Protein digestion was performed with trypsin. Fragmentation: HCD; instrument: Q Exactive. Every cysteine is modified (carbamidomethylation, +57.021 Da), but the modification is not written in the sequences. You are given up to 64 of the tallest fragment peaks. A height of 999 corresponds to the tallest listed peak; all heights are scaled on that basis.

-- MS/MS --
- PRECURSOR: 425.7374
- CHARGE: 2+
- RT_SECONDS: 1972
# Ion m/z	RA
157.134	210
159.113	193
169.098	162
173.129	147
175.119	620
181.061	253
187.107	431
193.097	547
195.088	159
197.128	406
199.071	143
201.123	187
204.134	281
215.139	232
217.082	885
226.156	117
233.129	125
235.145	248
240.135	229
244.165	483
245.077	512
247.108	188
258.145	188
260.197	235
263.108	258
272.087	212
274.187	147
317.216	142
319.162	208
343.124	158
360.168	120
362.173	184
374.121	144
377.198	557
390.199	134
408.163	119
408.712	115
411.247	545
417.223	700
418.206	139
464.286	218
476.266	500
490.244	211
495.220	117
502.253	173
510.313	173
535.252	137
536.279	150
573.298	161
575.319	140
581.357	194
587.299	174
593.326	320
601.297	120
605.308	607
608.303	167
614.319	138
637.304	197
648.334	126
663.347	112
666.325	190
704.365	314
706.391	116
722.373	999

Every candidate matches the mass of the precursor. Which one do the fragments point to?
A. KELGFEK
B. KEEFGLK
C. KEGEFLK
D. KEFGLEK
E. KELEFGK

B; KEEFGLK.

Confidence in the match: very high
Peak identities: 260.197: y2, 317.216: y3, 464.286: y4, 593.326: y5, 722.373: y6, 258.145: b2, 704.365: b6, 575.319: y5-H2O, 240.135: b2-H2O, 417.223: parent-NH3++